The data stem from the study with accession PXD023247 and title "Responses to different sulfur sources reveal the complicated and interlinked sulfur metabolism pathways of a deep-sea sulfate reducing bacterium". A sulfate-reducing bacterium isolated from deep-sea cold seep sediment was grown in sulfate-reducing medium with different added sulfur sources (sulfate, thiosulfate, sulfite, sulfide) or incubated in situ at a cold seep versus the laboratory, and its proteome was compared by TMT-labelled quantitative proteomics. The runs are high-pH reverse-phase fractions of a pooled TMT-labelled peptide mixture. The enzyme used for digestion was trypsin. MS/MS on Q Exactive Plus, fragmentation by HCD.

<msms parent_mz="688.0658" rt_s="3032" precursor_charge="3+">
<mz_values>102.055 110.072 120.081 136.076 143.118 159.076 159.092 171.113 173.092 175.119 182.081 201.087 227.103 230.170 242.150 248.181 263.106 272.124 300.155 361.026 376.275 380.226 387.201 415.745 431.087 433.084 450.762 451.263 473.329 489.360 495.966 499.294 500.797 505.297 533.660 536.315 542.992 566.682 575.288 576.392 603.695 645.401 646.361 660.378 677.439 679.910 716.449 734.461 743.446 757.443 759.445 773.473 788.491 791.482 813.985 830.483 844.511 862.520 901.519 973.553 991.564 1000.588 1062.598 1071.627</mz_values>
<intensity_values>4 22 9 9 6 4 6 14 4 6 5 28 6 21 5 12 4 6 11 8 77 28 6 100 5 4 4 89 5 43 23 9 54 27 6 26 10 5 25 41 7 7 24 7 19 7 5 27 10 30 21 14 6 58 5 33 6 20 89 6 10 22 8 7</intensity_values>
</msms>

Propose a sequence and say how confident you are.
[TMT6plex]-SLTN[Deamidated]LAAVAEAGGTSLK[TMT6plex]
Estimated confidence: very likely, 95%

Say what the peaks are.
b7 = 901.52 | y1 = 376.28 | y6 = 791.48 | y2 = 489.36 | y3 = 576.39 | b6 = 830.48 | internal AE = 201.09 | y5 = 734.46 | b4 = 646.36 | b8 = 1000.59 | intact tag = 230.17 | b5 = 759.45 | y7 = 862.52 | y4 = 677.44 | y6-H2O = 773.47 | internal AV = 171.11 | internal N[Deamidated]LA = 300.16 | y8 = 991.56 | y9 = 1062.60 | b9 = 1071.63 | y7-H2O = 844.51 | internal AV-CO = 143.12 | internal AEA = 272.12 | y8-H2O = 973.55 | y5-H2O = 716.45 | internal AAV = 242.15 | internal AE-CO = 173.09 | immonium E = 102.06 | internal GT = 159.08

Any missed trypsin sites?
Count: 0.